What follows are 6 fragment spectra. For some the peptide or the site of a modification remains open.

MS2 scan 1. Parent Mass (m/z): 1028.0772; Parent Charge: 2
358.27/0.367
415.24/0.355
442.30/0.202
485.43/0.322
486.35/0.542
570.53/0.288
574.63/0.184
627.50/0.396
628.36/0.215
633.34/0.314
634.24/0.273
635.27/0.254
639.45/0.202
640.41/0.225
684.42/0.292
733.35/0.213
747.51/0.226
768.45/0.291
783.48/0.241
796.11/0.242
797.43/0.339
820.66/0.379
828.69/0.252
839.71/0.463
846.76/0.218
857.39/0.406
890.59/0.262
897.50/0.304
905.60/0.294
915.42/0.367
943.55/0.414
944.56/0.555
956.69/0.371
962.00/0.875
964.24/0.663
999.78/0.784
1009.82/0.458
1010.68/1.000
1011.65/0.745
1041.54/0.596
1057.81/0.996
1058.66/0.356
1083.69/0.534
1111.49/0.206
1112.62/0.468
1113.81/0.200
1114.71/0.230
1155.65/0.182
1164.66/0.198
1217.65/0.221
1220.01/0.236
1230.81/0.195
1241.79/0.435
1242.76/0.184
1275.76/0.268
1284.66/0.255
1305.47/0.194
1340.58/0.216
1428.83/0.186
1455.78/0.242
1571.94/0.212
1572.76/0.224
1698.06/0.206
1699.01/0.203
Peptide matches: unassigned

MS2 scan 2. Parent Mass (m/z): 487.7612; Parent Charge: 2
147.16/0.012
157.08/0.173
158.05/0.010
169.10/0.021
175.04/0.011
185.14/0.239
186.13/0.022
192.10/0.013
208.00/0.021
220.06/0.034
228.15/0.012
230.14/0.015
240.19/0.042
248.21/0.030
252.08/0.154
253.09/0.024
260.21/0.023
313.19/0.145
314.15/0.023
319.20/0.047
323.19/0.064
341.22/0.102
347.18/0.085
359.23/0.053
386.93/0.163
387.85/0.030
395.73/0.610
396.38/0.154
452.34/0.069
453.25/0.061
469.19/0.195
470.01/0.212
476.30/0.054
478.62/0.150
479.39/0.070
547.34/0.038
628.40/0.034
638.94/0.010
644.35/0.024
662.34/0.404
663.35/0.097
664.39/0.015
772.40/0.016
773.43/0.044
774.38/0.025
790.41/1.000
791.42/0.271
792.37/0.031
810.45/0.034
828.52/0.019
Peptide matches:
1. AIQS[Formyl]AESIK	0.90
Formula: C41H71N11O16
Explained intensity: 71%
Order not fixed by the main ion series: none
Marked peaks:
147.16/0.012 y1
157.08/0.173 a2
158.05/0.010 none
169.10/0.021 none
175.04/0.011 none
185.14/0.239 b2
186.13/0.022 none
192.10/0.013 none
208.00/0.021 none
220.06/0.034 none
228.15/0.012 none
230.14/0.015 none
240.19/0.042 none
248.21/0.030 none
252.08/0.154 none
253.09/0.024 none
260.21/0.023 y2
313.19/0.145 b3
314.15/0.023 none
319.20/0.047 none
323.19/0.064 none
341.22/0.102 none
347.18/0.085 y3
359.23/0.053 none
386.93/0.163 y7-H2O(2+)
387.85/0.030 none
395.73/0.610 y7(2+)
396.38/0.154 none
452.34/0.069 y8(2+)
453.25/0.061 none
469.19/0.195 none
470.01/0.212 none
476.30/0.054 y4
478.62/0.150 prec-H2O(2+)
479.39/0.070 none
547.34/0.038 y5
628.40/0.034 b6
638.94/0.010 none
644.35/0.024 y6-H2O
662.34/0.404 y6
663.35/0.097 y6 iso1
664.39/0.015 none
772.40/0.016 y7-H2O
773.43/0.044 y7-NH3
774.38/0.025 y7-NH3 iso1
790.41/1.000 y7
791.42/0.271 y7 iso1
792.37/0.031 none
810.45/0.034 b8-H2O
828.52/0.019 none

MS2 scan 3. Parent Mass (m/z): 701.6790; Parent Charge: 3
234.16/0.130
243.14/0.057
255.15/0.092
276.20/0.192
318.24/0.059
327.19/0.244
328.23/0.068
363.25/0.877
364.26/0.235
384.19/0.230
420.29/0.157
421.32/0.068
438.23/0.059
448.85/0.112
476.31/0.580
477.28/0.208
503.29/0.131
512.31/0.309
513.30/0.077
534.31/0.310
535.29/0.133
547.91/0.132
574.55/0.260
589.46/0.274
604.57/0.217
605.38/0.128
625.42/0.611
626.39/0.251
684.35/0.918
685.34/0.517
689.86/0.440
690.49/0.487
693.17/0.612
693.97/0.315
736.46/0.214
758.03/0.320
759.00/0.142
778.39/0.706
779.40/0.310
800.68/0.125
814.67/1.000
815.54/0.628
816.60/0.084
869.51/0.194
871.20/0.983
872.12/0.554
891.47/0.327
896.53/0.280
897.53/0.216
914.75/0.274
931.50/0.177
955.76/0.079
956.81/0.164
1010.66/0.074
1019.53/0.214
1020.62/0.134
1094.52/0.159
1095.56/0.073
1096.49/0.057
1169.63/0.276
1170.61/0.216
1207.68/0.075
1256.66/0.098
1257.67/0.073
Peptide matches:
1. [Carbamidomethyl]-LFNAPDSEYLC[Carbamidomethyl]FILSTR	0.35
Marked peaks:
234.16/0.130 none
243.14/0.057 none
255.15/0.092 none
276.20/0.192 y2
318.24/0.059 b2
327.19/0.244 none
328.23/0.068 none
363.25/0.877 y3
364.26/0.235 y3 iso1
384.19/0.230 none
420.29/0.157 none
421.32/0.068 none
438.23/0.059 none
448.85/0.112 y7(2+)
476.31/0.580 y4
477.28/0.208 y4 iso1
503.29/0.131 b4
512.31/0.309 none
513.30/0.077 none
534.31/0.310 none
535.29/0.133 none
547.91/0.132 b9(2+)
574.55/0.260 none
589.46/0.274 y5
604.57/0.217 b10(2+)
605.38/0.128 none
625.42/0.611 none
626.39/0.251 none
684.35/0.918 b11(2+)
685.34/0.517 none
689.86/0.440 none
690.49/0.487 none
693.17/0.612 none
693.97/0.315 none
736.46/0.214 y6
758.03/0.320 b12(2+)
759.00/0.142 none
778.39/0.706 none
779.40/0.310 none
800.68/0.125 none
814.67/1.000 b13(2+)
815.54/0.628 none
816.60/0.084 none
869.51/0.194 none
871.20/0.983 b14(2+)
872.12/0.554 none
891.47/0.327 none
896.53/0.280 y7
897.53/0.216 none
914.75/0.274 b15(2+)
931.50/0.177 b8
955.76/0.079 none
956.81/0.164 none
1010.66/0.074 none
1019.53/0.214 none
1020.62/0.134 none
1094.52/0.159 b9
1095.56/0.073 b9 iso1
1096.49/0.057 none
1169.63/0.276 none
1170.61/0.216 none
1207.68/0.075 b10
1256.66/0.098 none
1257.67/0.073 none

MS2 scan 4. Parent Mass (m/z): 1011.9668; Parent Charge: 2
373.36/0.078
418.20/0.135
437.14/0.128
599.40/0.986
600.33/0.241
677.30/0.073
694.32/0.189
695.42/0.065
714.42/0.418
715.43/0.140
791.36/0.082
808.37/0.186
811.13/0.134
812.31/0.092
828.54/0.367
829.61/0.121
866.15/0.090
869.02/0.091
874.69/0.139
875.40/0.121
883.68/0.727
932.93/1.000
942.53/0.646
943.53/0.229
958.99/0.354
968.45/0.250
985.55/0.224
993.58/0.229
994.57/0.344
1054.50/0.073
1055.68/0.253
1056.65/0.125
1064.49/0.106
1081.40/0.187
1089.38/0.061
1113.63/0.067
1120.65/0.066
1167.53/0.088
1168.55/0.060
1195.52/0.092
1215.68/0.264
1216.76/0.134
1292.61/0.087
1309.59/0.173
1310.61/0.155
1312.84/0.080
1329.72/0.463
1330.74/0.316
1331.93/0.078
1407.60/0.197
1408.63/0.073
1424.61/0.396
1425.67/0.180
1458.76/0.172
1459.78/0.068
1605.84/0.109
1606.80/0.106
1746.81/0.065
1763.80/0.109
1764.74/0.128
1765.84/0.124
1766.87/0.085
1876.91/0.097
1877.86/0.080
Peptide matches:
1. [Carbamidomethyl]-SIC[Carbamidomethyl]FENC[Carbamidomethyl]LNNDPEILK	0.65
Marked peaks:
373.36/0.078 y3
418.20/0.135 b3
437.14/0.128 none
599.40/0.986 y5
600.33/0.241 y5 iso1
677.30/0.073 b5-NH3
694.32/0.189 b5
695.42/0.065 b5 iso1
714.42/0.418 y6
715.43/0.140 y6 iso1
791.36/0.082 b6-NH3
808.37/0.186 b6
811.13/0.134 none
812.31/0.092 none
828.54/0.367 y7
829.61/0.121 y7 iso1
866.15/0.090 none
869.02/0.091 none
874.69/0.139 y14-H2O(2+)
875.40/0.121 none
883.68/0.727 y14(2+)
932.93/1.000 none
942.53/0.646 y8
943.53/0.229 y8 iso1
958.99/0.354 none
968.45/0.250 b7
985.55/0.224 none
993.58/0.229 none
994.57/0.344 none
1054.50/0.073 none
1055.68/0.253 y9
1056.65/0.125 y9 iso1
1064.49/0.106 b8-NH3
1081.40/0.187 b8
1089.38/0.061 none
1113.63/0.067 none
1120.65/0.066 none
1167.53/0.088 a9
1168.55/0.060 none
1195.52/0.092 b9
1215.68/0.264 y10
1216.76/0.134 y10 iso1
1292.61/0.087 b10-NH3
1309.59/0.173 b10
1310.61/0.155 b10 iso1
1312.84/0.080 none
1329.72/0.463 y11
1330.74/0.316 y11 iso1
1331.93/0.078 none
1407.60/0.197 b11-NH3
1408.63/0.073 b11-NH3 iso1
1424.61/0.396 b11
1425.67/0.180 b11 iso1
1458.76/0.172 y12
1459.78/0.068 y12 iso1
1605.84/0.109 y13
1606.80/0.106 y13 iso1
1746.81/0.065 b14-NH3
1763.80/0.109 b14
1764.74/0.128 b14 iso1
1765.84/0.124 y14
1766.87/0.085 y14 iso1
1876.91/0.097 b15
1877.86/0.080 b15 iso1

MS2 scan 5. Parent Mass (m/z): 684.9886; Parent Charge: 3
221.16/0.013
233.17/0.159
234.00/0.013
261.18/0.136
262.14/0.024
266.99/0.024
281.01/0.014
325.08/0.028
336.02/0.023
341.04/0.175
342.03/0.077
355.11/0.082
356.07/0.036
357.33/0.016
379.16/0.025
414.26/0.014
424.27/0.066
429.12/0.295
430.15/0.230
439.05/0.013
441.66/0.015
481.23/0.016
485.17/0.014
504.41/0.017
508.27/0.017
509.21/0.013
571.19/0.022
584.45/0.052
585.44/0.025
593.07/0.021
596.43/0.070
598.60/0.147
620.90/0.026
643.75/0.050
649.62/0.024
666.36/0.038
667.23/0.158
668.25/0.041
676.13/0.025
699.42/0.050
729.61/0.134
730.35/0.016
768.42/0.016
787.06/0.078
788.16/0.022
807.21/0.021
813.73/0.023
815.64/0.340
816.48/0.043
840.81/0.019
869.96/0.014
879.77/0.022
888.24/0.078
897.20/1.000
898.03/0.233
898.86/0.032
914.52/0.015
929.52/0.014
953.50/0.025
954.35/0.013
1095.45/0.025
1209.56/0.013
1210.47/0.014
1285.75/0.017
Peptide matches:
1. FLYGDGN[Deamidated]GKGDNDN[Deamidated]GLGPLK	0.70
2. FLYGDGNGKGDN[Deamidated]DN[Deamidated]GLGPLK	0.25
3. FLYGDGN[Deamidated]GKGDN[Deamidated]DNGLGPLK	0.05
Same sequence; the site is what is uncertain.
Marked peaks, assuming the first:
221.16/0.013 none
233.17/0.159 a2
234.00/0.013 none
261.18/0.136 b2
262.14/0.024 none
266.99/0.024 none
281.01/0.014 none
325.08/0.028 none
336.02/0.023 none
341.04/0.175 none
342.03/0.077 none
355.11/0.082 none
356.07/0.036 none
357.33/0.016 none
379.16/0.025 none
414.26/0.014 none
424.27/0.066 b3
429.12/0.295 none
430.15/0.230 none
439.05/0.013 none
441.66/0.015 none
481.23/0.016 none
485.17/0.014 none
504.41/0.017 none
508.27/0.017 none
509.21/0.013 none
571.19/0.022 none
584.45/0.052 y6
585.44/0.025 y6 iso1
593.07/0.021 none
596.43/0.070 b5
598.60/0.147 y18(3+)
620.90/0.026 none
643.75/0.050 none
649.62/0.024 none
666.36/0.038 none
667.23/0.158 none
668.25/0.041 none
676.13/0.025 none
699.42/0.050 y7
729.61/0.134 y15(2+)
730.35/0.016 none
768.42/0.016 none
787.06/0.078 y16(2+)
788.16/0.022 none
807.21/0.021 none
813.73/0.023 none
815.64/0.340 y17(2+)
816.48/0.043 none
840.81/0.019 none
869.96/0.014 none
879.77/0.022 none
888.24/0.078 none
897.20/1.000 y18(2+)
898.03/0.233 none
898.86/0.032 none
914.52/0.015 none
929.52/0.014 none
953.50/0.025 none
954.35/0.013 none
1095.45/0.025 none
1209.56/0.013 none
1210.47/0.014 none
1285.75/0.017 none

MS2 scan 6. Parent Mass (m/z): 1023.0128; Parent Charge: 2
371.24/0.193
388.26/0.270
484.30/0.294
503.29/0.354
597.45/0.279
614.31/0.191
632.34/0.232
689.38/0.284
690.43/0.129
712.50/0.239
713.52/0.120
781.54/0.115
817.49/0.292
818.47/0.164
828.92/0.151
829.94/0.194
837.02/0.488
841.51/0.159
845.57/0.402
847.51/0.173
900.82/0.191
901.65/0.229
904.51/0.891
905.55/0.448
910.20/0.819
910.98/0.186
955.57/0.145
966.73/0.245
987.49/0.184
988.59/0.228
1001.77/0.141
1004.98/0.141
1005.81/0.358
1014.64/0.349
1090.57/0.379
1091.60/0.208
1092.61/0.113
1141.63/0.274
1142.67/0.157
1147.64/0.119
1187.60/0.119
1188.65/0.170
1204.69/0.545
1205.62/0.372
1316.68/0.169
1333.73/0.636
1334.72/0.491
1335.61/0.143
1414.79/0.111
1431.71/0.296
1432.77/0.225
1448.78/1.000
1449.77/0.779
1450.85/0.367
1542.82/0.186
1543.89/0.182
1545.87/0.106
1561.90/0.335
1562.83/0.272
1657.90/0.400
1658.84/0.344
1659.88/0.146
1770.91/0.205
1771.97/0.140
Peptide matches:
1. ILEQIDENWSKE[Carbamidomethyl]DLQK	0.60
2. ILEQIDENWSK[Carbamidomethyl]EDLQK	0.10
Same sequence; the site is what is uncertain.
Marked peaks, assuming the first:
371.24/0.193 y3-NH3
388.26/0.270 y3
484.30/0.294 b4
503.29/0.354 y4
597.45/0.279 b5
614.31/0.191 none
632.34/0.232 none
689.38/0.284 y5
690.43/0.129 y5 iso1
712.50/0.239 b6
713.52/0.120 b6 iso1
781.54/0.115 y12(2+)
817.49/0.292 y6
818.47/0.164 y6 iso1
828.92/0.151 none
829.94/0.194 none
837.02/0.488 none
841.51/0.159 b7
845.57/0.402 y13(2+)
847.51/0.173 none
900.82/0.191 none
901.65/0.229 none
904.51/0.891 y7
905.55/0.448 y7 iso1
910.20/0.819 y14(2+)
910.98/0.186 none
955.57/0.145 b8
966.73/0.245 y15(2+)
987.49/0.184 none
988.59/0.228 none
1001.77/0.141 none
1004.98/0.141 none
1005.81/0.358 none
1014.64/0.349 none
1090.57/0.379 y8
1091.60/0.208 y8 iso1
1092.61/0.113 none
1141.63/0.274 b9
1142.67/0.157 b9 iso1
1147.64/0.119 none
1187.60/0.119 y9-NH3
1188.65/0.170 none
1204.69/0.545 y9
1205.62/0.372 y9 iso1
1316.68/0.169 y10-NH3
1333.73/0.636 y10
1334.72/0.491 y10 iso1
1335.61/0.143 none
1414.79/0.111 none
1431.71/0.296 y11-NH3
1432.77/0.225 y11-NH3 iso1
1448.78/1.000 y11
1449.77/0.779 y11 iso1
1450.85/0.367 none
1542.82/0.186 b12
1543.89/0.182 b12 iso1
1545.87/0.106 none
1561.90/0.335 y12
1562.83/0.272 y12 iso1
1657.90/0.400 b13
1658.84/0.344 b13 iso1
1659.88/0.146 none
1770.91/0.205 b14
1771.97/0.140 b14 iso1

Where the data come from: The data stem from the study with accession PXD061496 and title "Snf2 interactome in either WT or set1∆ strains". The sample comes from Saccharomyces cerevisiae. Enzymatic digestion was performed using trypsin. Spectra were acquired on Orbitrap Fusion. Expect fragment mass errors of up to 0.5 m/z.